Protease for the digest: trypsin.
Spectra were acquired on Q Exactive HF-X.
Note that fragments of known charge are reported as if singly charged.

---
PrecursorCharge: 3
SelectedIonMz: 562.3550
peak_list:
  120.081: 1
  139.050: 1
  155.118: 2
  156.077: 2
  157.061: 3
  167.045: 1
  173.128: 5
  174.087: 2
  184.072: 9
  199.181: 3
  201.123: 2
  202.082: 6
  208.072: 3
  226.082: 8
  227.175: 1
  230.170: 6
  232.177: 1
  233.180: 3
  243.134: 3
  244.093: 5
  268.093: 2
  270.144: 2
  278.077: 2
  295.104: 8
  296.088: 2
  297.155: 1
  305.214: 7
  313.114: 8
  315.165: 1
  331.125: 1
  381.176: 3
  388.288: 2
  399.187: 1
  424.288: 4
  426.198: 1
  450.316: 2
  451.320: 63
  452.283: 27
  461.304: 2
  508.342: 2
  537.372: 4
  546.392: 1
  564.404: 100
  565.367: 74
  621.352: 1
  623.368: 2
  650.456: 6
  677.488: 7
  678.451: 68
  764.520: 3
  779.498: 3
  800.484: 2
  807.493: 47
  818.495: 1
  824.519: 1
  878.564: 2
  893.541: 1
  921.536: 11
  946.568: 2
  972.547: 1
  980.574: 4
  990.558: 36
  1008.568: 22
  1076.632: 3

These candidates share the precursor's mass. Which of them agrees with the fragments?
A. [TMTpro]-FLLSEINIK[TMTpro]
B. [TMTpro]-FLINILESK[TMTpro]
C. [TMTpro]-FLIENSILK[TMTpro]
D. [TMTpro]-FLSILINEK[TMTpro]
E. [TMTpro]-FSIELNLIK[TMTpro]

It's C: [TMTpro]-FLIENSILK[TMTpro]. Counting the matched b and y ions gives 5 for A, 4 for B, 11 for C, 5 for D and 5 for E.

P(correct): 99%
Assignments: y2 = 564.404; b2 = 565.367; b3 = 678.451; y1 = 451.320; b4 = 807.493; b6-H2O = 990.558; b1 = 452.283; b6 = 1008.568; b5 = 921.536; NS-H2O internal = 184.072; ENS-H2O internal = 313.114; EN-H2O internal = 226.082; y3 = 677.488; whole tag = 305.214; NS internal = 202.082; a3 = 650.456; SI-CO internal = 173.128; EN internal = 244.093; a2 = 537.372; a6 = 980.574; a1 = 424.288; y4 = 764.520; a4 = 779.498; IE internal = 243.134; LI-CO internal = 199.181; NS-CO internal = 174.087; SI internal = 201.123; y5 = 878.564; ENS internal = 331.125; NSI-H2O internal = 297.155; imm F = 120.081; a5 = 893.541; LI internal = 227.175; NSI internal = 315.165; y2-H2O = 546.392